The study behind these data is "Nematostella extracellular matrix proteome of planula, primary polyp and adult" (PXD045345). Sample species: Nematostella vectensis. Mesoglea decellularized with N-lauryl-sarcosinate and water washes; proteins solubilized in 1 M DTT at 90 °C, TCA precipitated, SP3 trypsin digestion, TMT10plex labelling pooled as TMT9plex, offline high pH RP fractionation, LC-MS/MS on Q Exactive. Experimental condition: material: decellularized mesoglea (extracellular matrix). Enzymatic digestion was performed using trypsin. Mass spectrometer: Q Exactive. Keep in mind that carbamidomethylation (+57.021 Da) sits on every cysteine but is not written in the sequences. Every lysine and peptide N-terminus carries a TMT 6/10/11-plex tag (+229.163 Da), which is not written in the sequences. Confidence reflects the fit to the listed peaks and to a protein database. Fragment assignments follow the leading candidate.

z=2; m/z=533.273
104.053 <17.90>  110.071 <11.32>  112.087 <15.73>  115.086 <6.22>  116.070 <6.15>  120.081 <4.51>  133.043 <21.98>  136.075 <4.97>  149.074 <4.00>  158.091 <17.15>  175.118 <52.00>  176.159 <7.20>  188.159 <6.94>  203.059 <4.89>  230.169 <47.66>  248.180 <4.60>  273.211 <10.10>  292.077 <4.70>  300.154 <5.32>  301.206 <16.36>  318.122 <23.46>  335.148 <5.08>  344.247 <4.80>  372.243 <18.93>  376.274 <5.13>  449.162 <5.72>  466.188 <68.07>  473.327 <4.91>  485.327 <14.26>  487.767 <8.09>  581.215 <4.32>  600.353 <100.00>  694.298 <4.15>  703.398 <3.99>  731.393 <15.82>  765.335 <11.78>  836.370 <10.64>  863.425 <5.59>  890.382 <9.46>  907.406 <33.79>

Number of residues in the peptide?
7 residues.

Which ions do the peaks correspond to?
104.053 is imm M, 112.087 is imm R-NH3, 133.043 is imm C(cam), 158.091 is y1-NH3, 175.118 is y1, 230.169 is whole tag, 273.211 is a1, 292.077 is int MC, 300.154 is int ALD, 301.206 is b1, 318.122 is y2-NH3, 335.148 is y2, 344.247 is a2, 372.243 is b2, 449.162 is y3-NH3, 466.188 is y3, 485.327 is b3, 581.215 is y4, 600.353 is b4, 694.298 is y5, 703.398 is a5, 731.393 is b5, 765.335 is y6

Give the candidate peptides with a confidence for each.
AALDMCR
Assignment confidence: secure, 99%